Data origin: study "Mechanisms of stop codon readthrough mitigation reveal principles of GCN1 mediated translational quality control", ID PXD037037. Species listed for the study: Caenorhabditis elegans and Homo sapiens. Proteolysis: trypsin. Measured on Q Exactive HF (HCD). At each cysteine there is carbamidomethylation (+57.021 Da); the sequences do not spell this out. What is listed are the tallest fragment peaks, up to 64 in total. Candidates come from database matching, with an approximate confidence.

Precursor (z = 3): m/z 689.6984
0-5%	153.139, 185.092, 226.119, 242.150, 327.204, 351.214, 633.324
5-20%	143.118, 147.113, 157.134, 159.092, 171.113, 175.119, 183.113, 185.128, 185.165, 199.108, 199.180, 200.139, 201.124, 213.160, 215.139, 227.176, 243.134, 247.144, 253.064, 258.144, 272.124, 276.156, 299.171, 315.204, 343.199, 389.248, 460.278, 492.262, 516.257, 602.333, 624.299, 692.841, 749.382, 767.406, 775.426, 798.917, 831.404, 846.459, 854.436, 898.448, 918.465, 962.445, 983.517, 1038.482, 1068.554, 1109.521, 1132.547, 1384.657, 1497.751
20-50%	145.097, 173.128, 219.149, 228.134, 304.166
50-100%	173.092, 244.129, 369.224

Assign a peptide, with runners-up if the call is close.
TAAVQVLSDAQHASEVALEK
Estimated confidence: very high

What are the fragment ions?
145.097 → a2
147.113 → y1
173.092 → b2
226.119 → b3-18
242.150 → internal AAV
244.129 → b3
258.144 → y2-18
276.156 → y2
299.171 → internal AVQ
315.204 → a4
327.204 → internal VQV
343.199 → b4
460.278 → y4
492.262 → y9^2+
692.841 → y13^2+
749.382 → y14^2+
775.426 → y7
798.917 → y15^2+
831.404 → b17-17^2+
846.459 → y8
854.436 → y16-17^2+
983.517 → y9
1497.751 → y14

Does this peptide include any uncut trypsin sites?
Zero missed sites.